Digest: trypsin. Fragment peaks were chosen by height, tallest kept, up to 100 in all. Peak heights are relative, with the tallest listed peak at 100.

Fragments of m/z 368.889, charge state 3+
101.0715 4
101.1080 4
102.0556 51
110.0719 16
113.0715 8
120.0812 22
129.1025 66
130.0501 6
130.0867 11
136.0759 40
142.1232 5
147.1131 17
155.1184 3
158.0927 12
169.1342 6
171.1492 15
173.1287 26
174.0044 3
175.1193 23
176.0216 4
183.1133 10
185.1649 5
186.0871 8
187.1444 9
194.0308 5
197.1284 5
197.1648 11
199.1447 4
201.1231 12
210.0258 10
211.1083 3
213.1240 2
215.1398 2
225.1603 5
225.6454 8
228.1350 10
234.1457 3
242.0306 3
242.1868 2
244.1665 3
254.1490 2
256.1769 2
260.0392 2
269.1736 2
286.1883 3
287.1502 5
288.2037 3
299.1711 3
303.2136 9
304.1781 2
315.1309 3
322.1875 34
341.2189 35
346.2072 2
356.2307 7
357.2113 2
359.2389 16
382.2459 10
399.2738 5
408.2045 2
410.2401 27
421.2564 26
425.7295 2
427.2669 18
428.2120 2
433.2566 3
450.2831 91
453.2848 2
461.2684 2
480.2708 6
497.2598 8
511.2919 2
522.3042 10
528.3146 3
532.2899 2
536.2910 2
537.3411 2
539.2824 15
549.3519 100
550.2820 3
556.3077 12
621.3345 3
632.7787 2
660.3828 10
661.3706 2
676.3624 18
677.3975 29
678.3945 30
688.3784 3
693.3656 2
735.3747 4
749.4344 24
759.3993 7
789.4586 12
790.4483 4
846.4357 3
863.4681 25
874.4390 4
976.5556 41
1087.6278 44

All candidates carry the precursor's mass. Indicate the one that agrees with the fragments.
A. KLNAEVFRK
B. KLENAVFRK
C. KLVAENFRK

The answer is A. The matched b and y ions number 13 for A, 9 for B and 8 for C.

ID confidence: confident
Peak labels:
* 101.1080 = a1
* 102.0556 = Imm-E
* 120.0812 = Imm-F
* 129.1025 = y1-H2O
* 130.0867 = y1-NH3
* 147.1131 = y1
* 158.0927 = NA-CO internal
* 186.0871 = NA internal
* 225.1603 = b2-NH3
* 225.6454 = y3²⁺
* 228.1350 = LN internal
* 242.1868 = b2
* 286.1883 = y2-NH3
* 299.1711 = LNA internal
* 303.2136 = y2
* 304.1781 = FR internal
* 315.1309 = NAE internal
* 356.2307 = b3
* 399.2738 = a4
* 410.2401 = b4-NH3
* 427.2669 = b4
* 428.2120 = LNAE internal
* 433.2566 = y3-NH3
* 450.2831 = y3
* 480.2708 = y8-NH3²⁺
* 528.3146 = a5
* 532.2899 = EVFR internal
* 539.2824 = b5-NH3
* 549.3519 = y4
* 556.3077 = b5
* 660.3828 = y5-H2O
* 661.3706 = y5-NH3
* 678.3945 = y5
* 749.4344 = y6
* 863.4681 = y7
* 976.5556 = y8